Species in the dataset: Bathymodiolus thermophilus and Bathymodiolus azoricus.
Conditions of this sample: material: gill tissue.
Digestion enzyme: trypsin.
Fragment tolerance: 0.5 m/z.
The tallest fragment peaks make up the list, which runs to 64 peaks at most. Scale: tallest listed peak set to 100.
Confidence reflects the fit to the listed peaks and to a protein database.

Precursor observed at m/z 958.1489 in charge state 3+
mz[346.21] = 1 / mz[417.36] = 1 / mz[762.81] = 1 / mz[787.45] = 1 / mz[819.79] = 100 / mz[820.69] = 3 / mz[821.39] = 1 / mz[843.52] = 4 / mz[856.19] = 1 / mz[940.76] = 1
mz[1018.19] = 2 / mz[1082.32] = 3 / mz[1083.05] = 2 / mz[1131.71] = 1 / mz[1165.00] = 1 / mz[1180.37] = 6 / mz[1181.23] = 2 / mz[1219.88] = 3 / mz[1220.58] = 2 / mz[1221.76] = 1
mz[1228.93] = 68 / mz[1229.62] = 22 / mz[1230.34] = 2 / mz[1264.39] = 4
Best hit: VDMAPPVQPTFILADDTGALDDDKVTK
Confidence: 0.90
Also possible: nothing close
Elemental formula: C126H202N30O44S; Mass error: +1.3 ppm; Matched intensity: 79%; Backbone bonds with an ion: 4 of 26; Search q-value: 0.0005; Stretches of unproven order: V1-M3, P6-V7, Q8-K27
Ion assignments:
mz[346.21] = 1 (unknown) / mz[417.36] = 1 (b4) / mz[762.81] = 1 (unknown) / mz[787.45] = 1 (unknown) / mz[819.79] = 100 (y23 3+) / mz[820.69] = 3 (unknown) / mz[821.39] = 1 (unknown) / mz[843.52] = 4 (y24 3+) / mz[856.19] = 1 (unknown) / mz[940.76] = 1 (unknown)
mz[1018.19] = 2 (unknown) / mz[1082.32] = 3 (y20 2+) / mz[1083.05] = 2 (unknown) / mz[1131.71] = 1 (unknown) / mz[1165.00] = 1 (unknown) / mz[1180.37] = 6 (y22 2+) / mz[1181.23] = 2 (unknown) / mz[1219.88] = 3 (y23-H2O 2+) / mz[1220.58] = 2 (unknown) / mz[1221.76] = 1 (unknown)
mz[1228.93] = 68 (y23 2+) / mz[1229.62] = 22 (unknown) / mz[1230.34] = 2 (unknown) / mz[1264.39] = 4 (unknown)